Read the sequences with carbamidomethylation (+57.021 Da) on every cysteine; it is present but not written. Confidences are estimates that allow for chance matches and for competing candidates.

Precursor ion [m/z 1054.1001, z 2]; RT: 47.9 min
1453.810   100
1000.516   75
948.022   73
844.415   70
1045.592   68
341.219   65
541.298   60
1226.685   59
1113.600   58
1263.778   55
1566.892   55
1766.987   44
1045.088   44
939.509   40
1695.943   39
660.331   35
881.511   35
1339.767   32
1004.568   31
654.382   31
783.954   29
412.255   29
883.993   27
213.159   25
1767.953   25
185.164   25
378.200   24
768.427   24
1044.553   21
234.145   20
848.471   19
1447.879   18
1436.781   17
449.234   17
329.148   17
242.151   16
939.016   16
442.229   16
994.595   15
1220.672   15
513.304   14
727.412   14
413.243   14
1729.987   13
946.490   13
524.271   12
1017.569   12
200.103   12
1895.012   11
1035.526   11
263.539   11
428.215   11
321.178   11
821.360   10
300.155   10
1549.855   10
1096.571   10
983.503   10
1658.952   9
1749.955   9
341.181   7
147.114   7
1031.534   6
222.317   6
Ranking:
1) VLQAEINLIIRPSPNAGSSK, probability 99%
Calculated monoisotopic mass: 2106.1797 Da | Backbone bonds with an ion: 17 of 19 | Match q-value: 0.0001 | Organism: Psylliodes chrysocephalus
Assignments:
  147.114 y1
  234.145 y2
  321.178 y3
  378.200 y4
  449.234 y5
  660.331 y7
  844.415 y9
  1000.516 y10
  1113.600 y11
  1226.685 y12
  1339.767 y13
  1453.810 y14
  727.412 y14^2
  1566.892 y15
  783.954 y15^2
  1695.943 y16
  848.471 y16^2
  1766.987 y17
  883.993 y17^2
  1895.012 y18
  948.022 y18^2
  1004.568 y19^2
  213.159 b2
  341.219 b3
  412.255 b4
  541.298 b5
  654.382 b6
  768.427 b7
  881.511 b8
  994.595 b9
  1263.778 b11
  1447.879 b13
  1658.952 b15
  1729.987 b16
  983.503 y10-NH3
  1096.571 y11-NH3
  1436.781 y14-NH3
  1549.855 y15-NH3
  1749.955 y17-NH3
  939.016 y18-H2O^2
  939.509 y18-NH3^2
  524.271 b5-NH3
  185.164 a2
  513.304 a5
  1045.088 precursor-H2O^2
  1045.592 precursor-NH3^2
  200.103 int QA
  242.151 int LQ
  329.148 int QAE
  428.215 int AEIN
  442.229 int LQAE

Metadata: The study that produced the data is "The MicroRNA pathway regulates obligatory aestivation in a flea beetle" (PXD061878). Origin (species): Psylliodes chrysocephalus. Experimental condition: material: whole body, adult females (pool of 4). The peptides come from proteins digested with trypsin. Instrument = Q Exactive; fragmentation = HCD.